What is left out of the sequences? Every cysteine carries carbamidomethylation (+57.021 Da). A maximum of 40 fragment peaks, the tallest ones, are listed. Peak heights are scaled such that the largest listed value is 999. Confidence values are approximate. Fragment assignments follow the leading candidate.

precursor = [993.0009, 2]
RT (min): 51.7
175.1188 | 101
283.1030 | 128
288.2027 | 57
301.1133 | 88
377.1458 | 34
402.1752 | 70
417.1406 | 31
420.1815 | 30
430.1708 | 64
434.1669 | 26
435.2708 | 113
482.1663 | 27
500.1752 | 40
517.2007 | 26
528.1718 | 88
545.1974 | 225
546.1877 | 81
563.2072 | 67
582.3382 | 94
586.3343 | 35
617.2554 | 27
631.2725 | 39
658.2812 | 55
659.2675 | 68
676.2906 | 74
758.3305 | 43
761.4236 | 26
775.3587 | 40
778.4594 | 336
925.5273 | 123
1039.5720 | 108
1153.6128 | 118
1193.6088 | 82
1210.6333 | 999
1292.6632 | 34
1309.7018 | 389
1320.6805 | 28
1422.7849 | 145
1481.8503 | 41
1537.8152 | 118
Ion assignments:
m/z 175.1188: y1 +R
m/z 288.2027: y2 +I
m/z 435.2708: y3 +F
m/z 582.3382: y4 +F
m/z 778.4594: y6 +PV
m/z 925.5273: y7 +F
m/z 1039.5720: y8 +N
m/z 1153.6128: y9 +N
m/z 1210.6333: y10 +G
m/z 1309.7018: y11 +V
m/z 1422.7849: y12 +L
m/z 1537.8152: y13 +D
m/z 301.1133: b3 +EGN
m/z 563.2072: b5 +FD
m/z 676.2906: b6 +L
m/z 775.3587: b7 +V
m/z 1193.6088: y10-NH3
m/z 283.1030: b3-H2O
m/z 430.1708: b4-H2O
m/z 545.1974: b5-H2O
m/z 658.2812: b6-H2O
m/z 659.2675: b6-NH3
m/z 758.3305: b7-NH3
m/z 377.1458: int(NFD)
m/z 434.1669: int(GNFD)
Likeliest peptide: EGNFDLVGNNFPVFFIR (high)
Modifications: none
Intensity explained: 86%
Bonds covered: 13 of 16
Residues whose order the peaks leave open: E1-N3, P12-V13

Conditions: Taxonomy: Nicotiana benthamiana. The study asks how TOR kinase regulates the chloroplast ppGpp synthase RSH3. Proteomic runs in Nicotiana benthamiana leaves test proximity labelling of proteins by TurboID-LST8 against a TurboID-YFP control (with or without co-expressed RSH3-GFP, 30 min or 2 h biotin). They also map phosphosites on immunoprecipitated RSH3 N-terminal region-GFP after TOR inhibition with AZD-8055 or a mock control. Digested with trypsin. Precursors were fragmented using HCD; instrument: Q Exactive.